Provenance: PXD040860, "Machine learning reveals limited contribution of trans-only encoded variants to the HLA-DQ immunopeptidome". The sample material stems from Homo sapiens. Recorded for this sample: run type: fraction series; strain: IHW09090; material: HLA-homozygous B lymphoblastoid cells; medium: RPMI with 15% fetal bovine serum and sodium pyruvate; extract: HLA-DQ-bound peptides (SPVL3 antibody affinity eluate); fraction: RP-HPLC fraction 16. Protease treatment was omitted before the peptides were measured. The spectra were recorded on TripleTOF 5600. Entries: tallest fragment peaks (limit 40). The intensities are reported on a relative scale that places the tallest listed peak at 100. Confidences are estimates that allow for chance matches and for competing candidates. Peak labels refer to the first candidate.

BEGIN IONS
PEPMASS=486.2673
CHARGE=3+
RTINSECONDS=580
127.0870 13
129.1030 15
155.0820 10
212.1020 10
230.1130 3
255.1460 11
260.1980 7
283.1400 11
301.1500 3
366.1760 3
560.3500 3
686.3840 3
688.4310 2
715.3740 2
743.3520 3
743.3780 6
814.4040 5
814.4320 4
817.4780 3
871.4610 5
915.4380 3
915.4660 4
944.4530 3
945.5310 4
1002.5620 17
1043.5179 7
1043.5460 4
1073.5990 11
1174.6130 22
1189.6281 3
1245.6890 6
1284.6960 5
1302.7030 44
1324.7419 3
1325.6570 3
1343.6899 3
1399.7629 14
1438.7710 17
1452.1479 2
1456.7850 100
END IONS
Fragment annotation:
260.1980 y2 +KI
560.3500 y5 +SNV
688.4310 y6 +K
817.4780 y7 +E
945.5310 y9 +GA
1002.5620 y10 +G
1073.5990 y11 +A
1245.6890 y13 +AT
1302.7030 y14 +G
1399.7629 y15 +P
155.0820 b2 +GP
212.1020 b3 +G
283.1400 b4 +A
1325.6570 b15
1284.6960 y14-H2O
366.1760 b5-H2O
127.0870 a2
255.1460 a4
1456.7850 prec
230.1130 int(GAT)
301.1500 int(SNV)
Candidate sequences:
1) GPGATAGGAEKSNVKI (0.90)
Formula: C61H105N19O22
Monoisotopic mass: 1455.7682 Da
Intensity explained: 72%
Cleavages seen: 12 of 15
Order taken from the database: G8-A9, S12-V14